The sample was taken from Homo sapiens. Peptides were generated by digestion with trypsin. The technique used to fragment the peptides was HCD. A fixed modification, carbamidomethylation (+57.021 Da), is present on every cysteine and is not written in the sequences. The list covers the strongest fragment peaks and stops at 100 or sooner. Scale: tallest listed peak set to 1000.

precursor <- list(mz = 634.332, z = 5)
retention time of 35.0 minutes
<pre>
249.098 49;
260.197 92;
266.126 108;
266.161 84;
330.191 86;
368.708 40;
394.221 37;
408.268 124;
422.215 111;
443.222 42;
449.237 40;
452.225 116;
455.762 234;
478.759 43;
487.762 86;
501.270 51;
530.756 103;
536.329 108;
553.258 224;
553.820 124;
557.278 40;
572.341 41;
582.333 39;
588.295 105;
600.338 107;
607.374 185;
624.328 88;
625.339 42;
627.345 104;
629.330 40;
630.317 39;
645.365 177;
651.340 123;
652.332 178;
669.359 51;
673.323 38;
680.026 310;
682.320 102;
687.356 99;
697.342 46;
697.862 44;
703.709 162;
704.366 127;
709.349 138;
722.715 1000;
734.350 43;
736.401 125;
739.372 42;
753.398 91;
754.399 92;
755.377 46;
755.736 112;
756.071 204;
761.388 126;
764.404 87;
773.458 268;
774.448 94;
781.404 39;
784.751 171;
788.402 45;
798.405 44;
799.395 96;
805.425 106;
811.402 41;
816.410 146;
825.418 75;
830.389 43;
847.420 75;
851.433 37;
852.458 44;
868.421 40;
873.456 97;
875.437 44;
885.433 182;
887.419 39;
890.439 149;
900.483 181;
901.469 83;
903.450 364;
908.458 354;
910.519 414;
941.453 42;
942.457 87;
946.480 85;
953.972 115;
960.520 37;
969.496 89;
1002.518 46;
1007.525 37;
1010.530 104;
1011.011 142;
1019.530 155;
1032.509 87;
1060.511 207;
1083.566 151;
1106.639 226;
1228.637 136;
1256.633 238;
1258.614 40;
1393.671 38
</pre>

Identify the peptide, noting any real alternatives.
KKEDVSESVGASGQRPVFCPVHKQEQLK
Posterior probability: 0.99

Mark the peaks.
260.197 is y2 | 645.365 is y5 | 773.458 is y6 | 910.519 is y7 | 455.762 is y7^2+ | 1106.639 is y9 | 553.820 is y9^2+ | 805.425 is y13^2+ | 1019.530 is y17^2+ | 680.026 is y17^3+ | 703.709 is y18^3+ | 1083.566 is y19^2+ | 722.715 is y19^3+ | 755.736 is y20^3+ | 784.751 is y21^3+ | 501.270 is b4 | 600.338 is b5 | 687.356 is b6 | 816.410 is b7 | 903.450 is b8 | 452.225 is b8^2+ | 1002.518 is b9 | 627.345 is y5-18 | 1010.530 is y17-18^2+ | 1011.011 is y17-17^2+ | 582.333 is b5-18 | 669.359 is b6-18 | 798.405 is b7-18 | 799.395 is b7-17 | 885.433 is b8-18 | 443.222 is b8-18^2+ | 557.278 is b11-17^2+ | 1256.633 is b13-18 | 572.341 is a5 | 266.161 is internal HK | 394.221 is internal HKQ | 756.071 is y20^3+ isotope

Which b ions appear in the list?
b4, b5, b6, b7, b8 and b9.

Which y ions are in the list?
y2, y5, y6, y7, y9, y13, y17, y18, y19, y20 and y21.

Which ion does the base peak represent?
Peak m/z 722.715 -> y19^3+: the last 19 residues (GASGQRPVFCPVHKQEQLK), charge 3+.

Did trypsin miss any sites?
3; cleavage was missed after K1, K2 and K23.